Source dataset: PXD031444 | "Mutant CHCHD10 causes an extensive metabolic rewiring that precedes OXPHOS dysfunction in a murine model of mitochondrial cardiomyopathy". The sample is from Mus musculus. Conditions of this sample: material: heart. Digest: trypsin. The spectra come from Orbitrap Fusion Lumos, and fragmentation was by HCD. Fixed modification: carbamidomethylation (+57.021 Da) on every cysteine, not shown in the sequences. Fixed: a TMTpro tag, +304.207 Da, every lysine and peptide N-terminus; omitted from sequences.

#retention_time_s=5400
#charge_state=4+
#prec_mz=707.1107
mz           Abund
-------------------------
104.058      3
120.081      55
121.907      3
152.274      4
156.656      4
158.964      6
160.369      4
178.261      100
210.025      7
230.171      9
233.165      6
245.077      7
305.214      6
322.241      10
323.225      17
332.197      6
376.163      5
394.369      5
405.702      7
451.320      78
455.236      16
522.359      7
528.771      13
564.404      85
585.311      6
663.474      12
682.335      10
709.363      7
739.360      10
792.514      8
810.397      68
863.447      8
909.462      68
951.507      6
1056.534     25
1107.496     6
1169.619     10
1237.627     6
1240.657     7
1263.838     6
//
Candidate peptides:
1) FDDGAVFLAACSSGDTDEVLK: high
Mods: only the fixed ones
Elemental formula: C111[13C]14H195N25[15N]4O42S
Precursor error: +1.8 ppm
Residues the ladder does not order: F1-D3, A10-D17
Peak assignments:
564.404 y2
451.320 y1
810.397 b5
909.462 b6
120.081 immonium F
1056.534 b7
663.474 y3
682.335 b3
1169.619 b8
739.360 b4
792.514 y4
1240.657 b9
245.077 int. DE
332.197 int. FLA
305.214 whole tag